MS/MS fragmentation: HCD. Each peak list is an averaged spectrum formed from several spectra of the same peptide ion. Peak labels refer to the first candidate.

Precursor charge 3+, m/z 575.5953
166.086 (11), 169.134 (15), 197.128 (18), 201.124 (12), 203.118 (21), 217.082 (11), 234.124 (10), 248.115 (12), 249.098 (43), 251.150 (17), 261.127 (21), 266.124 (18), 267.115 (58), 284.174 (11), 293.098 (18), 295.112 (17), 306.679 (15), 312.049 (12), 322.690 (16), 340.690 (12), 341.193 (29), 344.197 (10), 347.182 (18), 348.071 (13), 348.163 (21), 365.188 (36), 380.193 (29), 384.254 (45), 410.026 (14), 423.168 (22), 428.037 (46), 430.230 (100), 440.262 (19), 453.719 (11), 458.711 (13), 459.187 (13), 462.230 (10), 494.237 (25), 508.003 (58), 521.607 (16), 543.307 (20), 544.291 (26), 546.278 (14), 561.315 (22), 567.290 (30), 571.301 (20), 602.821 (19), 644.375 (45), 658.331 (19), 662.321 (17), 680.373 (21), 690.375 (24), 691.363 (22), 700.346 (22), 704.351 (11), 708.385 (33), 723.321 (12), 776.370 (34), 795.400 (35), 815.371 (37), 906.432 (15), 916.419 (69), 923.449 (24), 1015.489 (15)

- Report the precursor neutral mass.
  Evaluating 3 × (m/z − 1.00728) gives 1723.764 Da.

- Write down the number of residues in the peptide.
  The peptide is 14 residues long.

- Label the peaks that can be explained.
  {"y4": 430.230, "y5 +H": 567.290, "y6 +I": 680.373, "y6++": 340.690, "y7 +D": 795.400, "y8++ +Q": 462.230, "b2 +M(+15.99)F": 295.112, "b3 +Q": 423.168, "y8-NH3": 906.432, "y8-NH3++": 453.719, "y10-H3PO4++": 546.278, "y11-H3PO4++": 602.821, "b6-H3PO4": 704.351, "a2": 267.115, "int(QDIH)": 494.237}

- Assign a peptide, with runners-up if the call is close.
  M(+15.99)FQLS(+79.97)VQDIHPGEK (prob. 99%)

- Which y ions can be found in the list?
  y4, y5, y6, y7 and y8.

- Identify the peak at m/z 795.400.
  m/z 795.400: y7, the last 7 residues (DIHPGEK), charge 1+.

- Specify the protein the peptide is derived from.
  Multiphosphoryl transfer protein (fruB, P69811), residues 1 to 14.